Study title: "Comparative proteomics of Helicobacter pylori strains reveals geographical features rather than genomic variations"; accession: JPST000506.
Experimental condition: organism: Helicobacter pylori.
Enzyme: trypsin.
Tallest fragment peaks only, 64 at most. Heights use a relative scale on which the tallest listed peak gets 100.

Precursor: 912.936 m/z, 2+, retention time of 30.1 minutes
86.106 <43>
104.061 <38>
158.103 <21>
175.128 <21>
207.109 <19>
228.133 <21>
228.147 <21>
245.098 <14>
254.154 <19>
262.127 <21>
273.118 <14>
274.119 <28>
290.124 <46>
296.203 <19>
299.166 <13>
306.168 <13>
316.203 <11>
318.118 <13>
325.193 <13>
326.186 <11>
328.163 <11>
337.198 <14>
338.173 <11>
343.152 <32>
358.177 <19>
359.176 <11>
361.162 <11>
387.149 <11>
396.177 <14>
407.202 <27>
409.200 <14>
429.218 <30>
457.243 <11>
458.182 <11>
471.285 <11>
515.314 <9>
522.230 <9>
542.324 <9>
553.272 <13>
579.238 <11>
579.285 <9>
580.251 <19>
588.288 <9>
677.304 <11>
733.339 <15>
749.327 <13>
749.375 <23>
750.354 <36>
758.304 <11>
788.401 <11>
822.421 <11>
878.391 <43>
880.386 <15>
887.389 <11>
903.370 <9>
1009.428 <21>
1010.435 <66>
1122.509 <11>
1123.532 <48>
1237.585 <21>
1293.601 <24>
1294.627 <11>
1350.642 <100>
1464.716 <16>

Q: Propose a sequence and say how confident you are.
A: SAMALGGLLM[+15.9949]DGIGDTMR (very strong, 99%)

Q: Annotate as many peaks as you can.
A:
| m/z | ion |
|---|---|
| 262.13 | a3 |
| 290.12 | b3 |
| 306.17 | y2 |
| 343.15 | b4-H2O |
| 361.16 | b4 |
| 407.20 | y3 |
| 522.23 | y4 |
| 579.24 | y5 |
| 588.29 | b7 |
| 749.38 | y7 |
| 1237.59 | y11 |
| 1294.63 | y12 |
| 1464.72 | y14 |

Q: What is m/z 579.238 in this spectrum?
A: The ion y5 gives the peak at m/z 579.238; it corresponds to the last 5 residues (GDTMR), charge 1+.

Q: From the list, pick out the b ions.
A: b3, b4 and b7.

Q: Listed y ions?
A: y2, y3, y4, y5, y7, y11, y12 and y14.

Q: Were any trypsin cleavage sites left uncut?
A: Missed sites: 0.